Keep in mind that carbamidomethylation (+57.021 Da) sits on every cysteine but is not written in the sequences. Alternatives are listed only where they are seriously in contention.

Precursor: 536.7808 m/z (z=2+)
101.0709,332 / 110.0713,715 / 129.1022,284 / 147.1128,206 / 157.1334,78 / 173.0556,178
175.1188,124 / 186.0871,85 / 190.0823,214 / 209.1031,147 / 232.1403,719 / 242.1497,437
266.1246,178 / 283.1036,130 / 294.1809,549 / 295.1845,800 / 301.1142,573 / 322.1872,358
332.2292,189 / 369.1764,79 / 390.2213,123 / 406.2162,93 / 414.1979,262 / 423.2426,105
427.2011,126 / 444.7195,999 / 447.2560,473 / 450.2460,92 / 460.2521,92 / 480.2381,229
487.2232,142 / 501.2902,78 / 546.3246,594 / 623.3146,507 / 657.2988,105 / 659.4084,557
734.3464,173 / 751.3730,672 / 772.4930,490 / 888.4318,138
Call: LAHQYIDGR
Confidence: very strong
Modified residues: none | Formula: C47H73N15O14 | Bond coverage: 7 of 8 | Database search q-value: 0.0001 | Observed mass: 1071.547 Da
Peaks accounted for: 101.0709 imm Q | 110.0713 imm H | 157.1334 a2 | 175.1188 y1 | 232.1403 y2 | 322.1872 b3 | 444.7195 y7^2 | 450.2460 b4 | 460.2521 y4 | 480.2381 y8^2 | 623.3146 y5 | 734.3464 y6-NH3 | 751.3730 y6 | 888.4318 y7

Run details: Enzyme used for proteolysis: trypsin. MS/MS on Orbitrap Exploris 480, fragmentation by HCD.